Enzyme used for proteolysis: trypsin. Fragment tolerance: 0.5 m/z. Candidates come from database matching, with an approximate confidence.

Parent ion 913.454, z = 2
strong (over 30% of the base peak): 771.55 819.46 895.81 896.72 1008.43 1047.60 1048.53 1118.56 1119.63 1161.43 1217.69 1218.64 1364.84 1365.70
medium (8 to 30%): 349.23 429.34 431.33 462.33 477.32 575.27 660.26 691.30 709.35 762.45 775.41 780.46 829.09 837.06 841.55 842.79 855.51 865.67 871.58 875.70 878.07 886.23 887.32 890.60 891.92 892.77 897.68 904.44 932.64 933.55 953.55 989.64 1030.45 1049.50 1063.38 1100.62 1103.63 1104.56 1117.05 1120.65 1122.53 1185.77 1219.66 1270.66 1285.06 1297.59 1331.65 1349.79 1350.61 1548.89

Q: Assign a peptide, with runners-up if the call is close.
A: YNALFVADIDNIDNTK
Match confidence: 99%
Competing matches: -

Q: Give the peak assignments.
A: y4 (477.32), y7 +DNI (819.46), y8 +I (932.64), y9 +D (1047.60), y10 +A (1118.56), y11 +V (1217.69), y12 +F (1364.84), y14 +AL (1548.89), b3 +YNA (349.23), b4 +L (462.33), b10 (1122.53), b12 +NI (1349.79), y10-H2O (1100.62), b7-NH3 (762.45), b9-H2O (989.64), b10-H2O (1104.56), precursor-H2O^2 (904.44), y9 M+1 (1048.53), y10 M+1 (1119.63), y11 M+1 (1218.64), b12 M+1 (1350.61), y12 M+1 (1365.70)

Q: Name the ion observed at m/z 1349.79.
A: You are looking at b12 at m/z 1349.79, which corresponds to the first 12 residues (YNALFVADIDNI), charge 1+.

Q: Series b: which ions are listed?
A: b3, b4, b10 and b12.